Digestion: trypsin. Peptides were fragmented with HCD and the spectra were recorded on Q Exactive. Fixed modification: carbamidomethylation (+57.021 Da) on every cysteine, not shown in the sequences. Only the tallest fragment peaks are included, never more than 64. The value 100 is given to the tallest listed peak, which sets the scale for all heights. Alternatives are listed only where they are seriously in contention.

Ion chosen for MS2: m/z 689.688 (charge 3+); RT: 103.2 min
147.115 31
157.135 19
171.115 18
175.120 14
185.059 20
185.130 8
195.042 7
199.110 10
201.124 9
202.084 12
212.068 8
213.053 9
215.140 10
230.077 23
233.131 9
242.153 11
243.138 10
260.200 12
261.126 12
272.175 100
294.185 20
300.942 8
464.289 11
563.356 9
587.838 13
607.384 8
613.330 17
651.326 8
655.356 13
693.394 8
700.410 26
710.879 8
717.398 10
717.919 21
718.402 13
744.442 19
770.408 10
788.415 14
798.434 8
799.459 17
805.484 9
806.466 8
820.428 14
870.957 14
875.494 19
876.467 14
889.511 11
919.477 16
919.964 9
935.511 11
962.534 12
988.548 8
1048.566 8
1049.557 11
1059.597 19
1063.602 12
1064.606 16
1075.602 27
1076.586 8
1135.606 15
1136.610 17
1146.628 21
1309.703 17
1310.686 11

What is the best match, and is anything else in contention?
DNPTTTQYASLMHSFILK, 99%

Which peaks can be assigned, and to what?
y1: 147.115
y2: 260.200
y5: 607.384
y6: 744.442
y7: 875.494
y8: 988.548
y9: 1075.602
y10: 1146.628
y11: 1309.703
y11(2+): 655.356
y14(2+): 820.428
y15(2+): 870.957
y16(2+): 919.477
b2: 230.077
y12-NH3(2+): 710.879
b2-H2O: 212.068
b2-NH3: 213.053
a2: 202.084

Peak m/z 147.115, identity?
The ion at m/z 147.115 is y1, corresponding to the last residue (K), charge 1+.